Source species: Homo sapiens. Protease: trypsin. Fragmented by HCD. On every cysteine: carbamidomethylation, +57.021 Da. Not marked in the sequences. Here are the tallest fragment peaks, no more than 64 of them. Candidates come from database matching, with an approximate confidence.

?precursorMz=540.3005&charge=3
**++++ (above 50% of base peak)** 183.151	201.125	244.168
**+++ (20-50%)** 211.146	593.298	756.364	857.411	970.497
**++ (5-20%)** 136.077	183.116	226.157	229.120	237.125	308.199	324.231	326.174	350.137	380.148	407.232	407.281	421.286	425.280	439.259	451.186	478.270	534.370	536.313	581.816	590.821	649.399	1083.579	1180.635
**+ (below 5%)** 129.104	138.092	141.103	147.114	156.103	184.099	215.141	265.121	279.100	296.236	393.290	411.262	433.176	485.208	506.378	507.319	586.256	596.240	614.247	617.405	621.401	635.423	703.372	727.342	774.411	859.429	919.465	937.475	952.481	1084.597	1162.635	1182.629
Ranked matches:
1) DLPIPLITYDAYPK | confident
Elemental formula: C78H119N15O22
Calculated monoisotopic mass: 1617.8654 Da
Mass error: +8.8 ppm
Matched intensity: 90%
From protein: N-chimaerin (CHN1, P15882)
Taxon: Homo sapiens
Precursor neutral mass: 1617.880 Da
Stretches of unproven order: D1-L2
Ion assignments:
* 129.104 = y_1-H2O
* 136.077 = imm(Y)
* 147.114 = y_1
* 183.151 = int LP-CO
* 201.125 = a_2
* 211.146 = int LP
* 215.141 = int IT
* 226.157 = y_2-H2O
* 229.120 = b_2
* 237.125 = int TY-CO
* 244.168 = y_2
* 265.121 = int TY
* 279.100 = int YD
* 308.199 = int PIP
* 324.231 = int LPI
* 326.174 = b_3
* 350.137 = int YDA
* 380.148 = int TYD
* 407.232 = y_3
* 411.262 = a_4
* 421.286 = int LPIP
* 425.280 = int PLIT
* 439.259 = b_4
* 451.186 = int TYDA
* 478.270 = y_4
* 534.370 = int PIPLI
* 536.313 = b_5
* 581.816 = y_10-H2O^2+
* 590.821 = y_10^2+
* 593.298 = y_5
* 621.401 = a_6
* 649.399 = b_6
* 703.372 = int PLITYD
* 756.364 = y_6
* 857.411 = y_7
* 952.481 = y_8-H2O
* 970.497 = y_8
* 1083.579 = y_9
* 1180.635 = y_10